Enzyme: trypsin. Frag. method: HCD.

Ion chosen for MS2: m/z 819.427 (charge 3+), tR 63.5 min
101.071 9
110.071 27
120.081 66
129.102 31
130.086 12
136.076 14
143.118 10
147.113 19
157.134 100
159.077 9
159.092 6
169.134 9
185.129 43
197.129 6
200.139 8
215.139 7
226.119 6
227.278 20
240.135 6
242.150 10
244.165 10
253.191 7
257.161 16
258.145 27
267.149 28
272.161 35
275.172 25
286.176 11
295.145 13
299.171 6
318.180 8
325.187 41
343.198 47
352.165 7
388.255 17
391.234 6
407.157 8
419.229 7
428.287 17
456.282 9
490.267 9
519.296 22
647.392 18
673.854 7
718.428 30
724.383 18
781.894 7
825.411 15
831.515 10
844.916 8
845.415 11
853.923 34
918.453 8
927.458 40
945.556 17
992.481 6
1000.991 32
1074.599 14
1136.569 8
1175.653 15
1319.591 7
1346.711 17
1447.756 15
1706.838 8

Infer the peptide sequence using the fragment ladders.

Given a precursor m/z of 819.427 and a charge of 3+, the neutral mass equals 2455.259 Da.

y fragments, read from the C-terminus, starting with one water and one proton (19.018):
y1 147.113: +128.095 = K
y2 275.172: +128.059 = Q
y3 388.255: +113.083 = L/I
y4 519.296: +131.041 = M
y5 647.392: +128.096 = K
y6 718.428: +71.036 = A
y7 831.515: +113.087 = L/I
y8 945.556: +114.041 = N
y9 1074.599: +129.043 = E
y10 1175.653: +101.054 = T
y12 1346.711: +171.058 = a gap that could be G + N
y13 1447.756: +101.045 = T
y? 1706.838: +259.082 = a gap that could be M + Q
What remains between the final y ion and the whole peptide (MH+)? 749.43 = an unresolved gap

In the b series, reading runs from the N-terminus and begins at a proton (1.007):
b2 185.129: +184.122 = a gap that could be A + L/I
b3 286.176: +101.047 = T
b4 343.198: +57.022 = G
b5 456.282: +113.084 = L/I

Across the two ladders, b 456.282 to the complement of y 1706.838: 294.15 = a gap consistent with F + F

Reading, N- to C-terminus: [gap 184.122]TGL[gap 294.15][gap 259.082]T[gap 171.058]TENLAKMLQK (unresolved stretches are given as masses). Each L may be isoleucine.

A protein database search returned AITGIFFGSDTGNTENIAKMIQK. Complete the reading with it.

184.122 Da is AI, whose residues add up to 184.121.
294.15 Da is FF, whose residues add up to 294.137.
259.082 Da is GSD, whose residues add up to 259.080.
171.058 Da is GN, whose residues add up to 171.064.
The whole peptide comes to 2455.242 Da, against 2455.259 measured.

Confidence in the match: 90%
Annotated peaks: y1 (147.113), y2 (275.172), y3 (388.255), y4 (519.296), y5 (647.392), y6 (718.428), y7 (831.515), y8 (945.556), y9 (1074.599), y10 (1175.653), y12 (1346.711), y12++ (673.854), y13 (1447.756), y13++ (724.383), y14++ (781.894), y15++ (825.411), y16 (1706.838), y16++ (853.923), y17++ (927.458), y18++ (1000.991), y21++ (1136.569), b2 (185.129), b3 (286.176), b4 (343.198), b5 (456.282), y1-H2O (129.102), y1-NH3 (130.086), y2-H2O (257.161), y2-NH3 (258.145), y16-H2O++ (844.916), y16-NH3++ (845.415), y17-H2O++ (918.453), y18-NH3++ (992.481), b4-H2O (325.187), a2 (157.134), a5 (428.287), internal-TG (159.077), internal-IT-H2O (197.129), internal-AK (200.139), internal-IT (215.139), internal-IQ (242.150), internal-FF-CO (267.149), internal-ITG (272.161), internal-FF (295.145), internal-NIA (299.171), internal-GIF (318.180), internal-FFG (352.165), internal-FGSD (407.157), internal-TGIF (419.229), Imm-Q (101.071), Imm-F (120.081)